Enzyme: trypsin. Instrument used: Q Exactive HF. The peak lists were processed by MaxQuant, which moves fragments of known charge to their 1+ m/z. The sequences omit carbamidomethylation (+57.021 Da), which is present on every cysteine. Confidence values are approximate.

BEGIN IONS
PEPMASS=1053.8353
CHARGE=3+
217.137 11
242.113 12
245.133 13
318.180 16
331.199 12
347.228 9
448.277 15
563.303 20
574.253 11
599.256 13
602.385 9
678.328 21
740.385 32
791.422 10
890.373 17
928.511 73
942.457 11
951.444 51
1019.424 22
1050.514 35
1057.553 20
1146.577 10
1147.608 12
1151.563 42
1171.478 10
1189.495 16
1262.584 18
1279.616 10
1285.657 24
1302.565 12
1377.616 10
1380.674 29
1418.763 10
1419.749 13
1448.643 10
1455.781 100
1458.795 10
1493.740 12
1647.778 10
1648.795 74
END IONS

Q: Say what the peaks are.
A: 347.228 (y3 +TVK); 448.277 (y4 +T); 563.303 (y5 +D); 678.328 (y6 +D); 791.422 (y7 +L); 951.444 (y8 +C); 1050.514 (y9 +V); 1151.563 (y10 +T); 1279.616 (y11 +Q); 1380.674 (y12 +T); 1493.740 (y13 +L); 599.256 (b5); 890.373 (b7 +YQ); 1019.424 (b8 +E); 1377.616 (b12); 1448.643 (b13 +A); 1262.584 (y11-NH3); 1189.495 (b10-H2O); 1302.565 (b11-H2O)

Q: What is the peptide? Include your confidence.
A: GQFHEYQESTIGAAFLTQTVCLDDTTVK [0.99]